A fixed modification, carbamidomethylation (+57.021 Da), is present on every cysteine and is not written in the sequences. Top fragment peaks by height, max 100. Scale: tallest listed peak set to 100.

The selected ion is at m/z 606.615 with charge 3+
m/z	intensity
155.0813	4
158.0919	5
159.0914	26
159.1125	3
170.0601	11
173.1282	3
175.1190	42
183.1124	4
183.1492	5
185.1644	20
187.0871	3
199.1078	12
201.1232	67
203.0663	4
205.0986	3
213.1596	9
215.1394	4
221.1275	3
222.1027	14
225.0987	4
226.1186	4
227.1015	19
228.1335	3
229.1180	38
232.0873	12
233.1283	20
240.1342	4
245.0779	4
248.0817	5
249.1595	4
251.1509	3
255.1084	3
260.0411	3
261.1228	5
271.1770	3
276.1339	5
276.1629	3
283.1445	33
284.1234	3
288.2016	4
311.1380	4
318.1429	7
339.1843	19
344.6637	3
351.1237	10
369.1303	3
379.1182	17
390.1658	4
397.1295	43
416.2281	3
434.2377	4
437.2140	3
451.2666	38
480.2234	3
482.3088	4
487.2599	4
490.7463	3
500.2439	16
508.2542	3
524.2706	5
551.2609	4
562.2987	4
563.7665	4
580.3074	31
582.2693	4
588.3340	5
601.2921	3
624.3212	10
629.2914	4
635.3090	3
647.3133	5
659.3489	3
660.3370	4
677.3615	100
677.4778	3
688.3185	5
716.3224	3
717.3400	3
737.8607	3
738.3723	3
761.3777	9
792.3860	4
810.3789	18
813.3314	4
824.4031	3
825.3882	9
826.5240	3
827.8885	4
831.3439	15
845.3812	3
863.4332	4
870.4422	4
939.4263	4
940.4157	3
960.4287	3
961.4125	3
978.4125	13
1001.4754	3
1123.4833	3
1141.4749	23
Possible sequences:
- YFDRIN[+0.9840]ESDPEYLR: 99%
Calculated mass: 1816.8268 Da
Cleavages seen: 12 of 13
Organism: Mus musculus
Observed mass: 1816.823 Da
Order taken from the database: D3-R4
Marked peaks: 175.1190 = y1, 288.2016 = y2, 451.2666 = y3, 580.3074 = y4, 677.3615 = y5, 339.1843 = y5++, 792.3860 = y6, 1123.4833 = y9, 827.8885 = y13++, 311.1380 = b2, 582.2693 = b4, 810.3789 = b6, 939.4263 = b7, 1141.4749 = b9, 158.0919 = y1-NH3, 271.1770 = y2-NH3, 434.2377 = y3-NH3, 562.2987 = y4-H2O, 659.3489 = y5-H2O, 660.3370 = y5-NH3, 688.3185 = y11-NH3++, 283.1445 = a2, 390.1658 = PEY internal, 500.2439 = DRIN[+0.9840] internal

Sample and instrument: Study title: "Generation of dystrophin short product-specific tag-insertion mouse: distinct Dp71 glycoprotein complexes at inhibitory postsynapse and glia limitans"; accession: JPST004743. In terms of species, the sample is from Mus musculus. The protease used was trypsin. The fragmentation method was HCD, and the measurements were made on Q Exactive.